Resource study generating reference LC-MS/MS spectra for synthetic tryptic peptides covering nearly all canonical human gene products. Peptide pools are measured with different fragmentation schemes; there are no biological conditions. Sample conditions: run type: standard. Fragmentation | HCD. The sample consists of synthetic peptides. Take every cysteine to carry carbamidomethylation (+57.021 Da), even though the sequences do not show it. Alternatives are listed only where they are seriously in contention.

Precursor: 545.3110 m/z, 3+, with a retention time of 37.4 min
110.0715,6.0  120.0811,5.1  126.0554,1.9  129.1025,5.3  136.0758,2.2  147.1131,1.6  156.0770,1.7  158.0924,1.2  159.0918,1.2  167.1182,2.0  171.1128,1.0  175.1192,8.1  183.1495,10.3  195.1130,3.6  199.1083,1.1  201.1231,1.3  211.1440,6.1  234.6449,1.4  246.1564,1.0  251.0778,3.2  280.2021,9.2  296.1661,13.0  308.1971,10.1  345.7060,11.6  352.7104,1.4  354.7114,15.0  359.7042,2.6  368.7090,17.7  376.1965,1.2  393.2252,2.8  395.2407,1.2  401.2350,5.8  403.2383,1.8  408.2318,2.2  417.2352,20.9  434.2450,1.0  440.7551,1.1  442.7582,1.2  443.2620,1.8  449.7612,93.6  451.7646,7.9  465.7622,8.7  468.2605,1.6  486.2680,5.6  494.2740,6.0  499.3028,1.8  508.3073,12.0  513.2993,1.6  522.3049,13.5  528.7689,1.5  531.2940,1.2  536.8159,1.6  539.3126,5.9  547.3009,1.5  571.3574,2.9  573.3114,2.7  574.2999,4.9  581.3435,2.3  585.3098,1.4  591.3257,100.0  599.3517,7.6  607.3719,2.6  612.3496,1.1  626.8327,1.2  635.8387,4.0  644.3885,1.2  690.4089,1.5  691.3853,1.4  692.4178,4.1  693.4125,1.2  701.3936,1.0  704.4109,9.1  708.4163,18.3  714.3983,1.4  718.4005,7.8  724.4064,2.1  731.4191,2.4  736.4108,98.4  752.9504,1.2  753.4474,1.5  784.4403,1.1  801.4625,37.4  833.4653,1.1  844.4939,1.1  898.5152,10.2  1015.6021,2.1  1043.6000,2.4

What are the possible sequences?
ESLRLHPPIPTFAR
Confidence in the match: 0.99

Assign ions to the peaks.
- 175.1192: y1
- 246.1564: y2
- 393.2252: y3
- 494.2740: y4
- 591.3257: y5
- 296.1661: y5^2
- 704.4109: y6
- 352.7104: y6^2
- 801.4625: y7
- 401.2350: y7^2
- 898.5152: y8
- 449.7612: y8^2
- 486.2680: b4
- 599.3517: b5
- 736.4108: b6
- 368.7090: b6^2
- 833.4653: b7
- 417.2352: b7^2
- 465.7622: b8^2
- 1043.6000: b9
- 522.3049: b9^2
- 158.0924: y1-NH3
- 376.1965: y3-NH3
- 573.3114: y5-H2O
- 574.2999: y5-NH3
- 784.4403: y7-NH3
- 440.7551: y8-H2O^2
- 468.2605: b4-H2O
- 581.3435: b5-H2O
- 718.4005: b6-H2O
- 359.7042: b6-H2O^2
- 408.2318: b7-H2O^2
- 513.2993: b9-H2O^2
- 612.3496: b11-H2O^2
- 571.3574: a5
- 708.4163: a6
- 1015.6021: a9
- 539.3126: precursor-H2O^3
- 167.1182: internal PP-CO
- 171.1128: internal PT-CO
- 183.1495: internal PI-CO
- 195.1130: internal PP
- 199.1083: internal PT
- 201.1231: internal SL
- 211.1440: internal PI
- 308.1971: internal PPI
- 110.0715: Imm-H
- 120.0811: Imm-F

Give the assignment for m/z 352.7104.
Peak m/z 352.7104 -> y6^2: the last 6 residues (IPTFAR), charge 2+.

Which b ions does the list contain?
b4, b5, b6, b7, b8 and b9.

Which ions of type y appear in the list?
y1, y2, y3, y4, y5, y6, y7 and y8.

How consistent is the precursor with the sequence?
Using the theoretical m/z of 545.3106, one obtains an error of +0.7 ppm.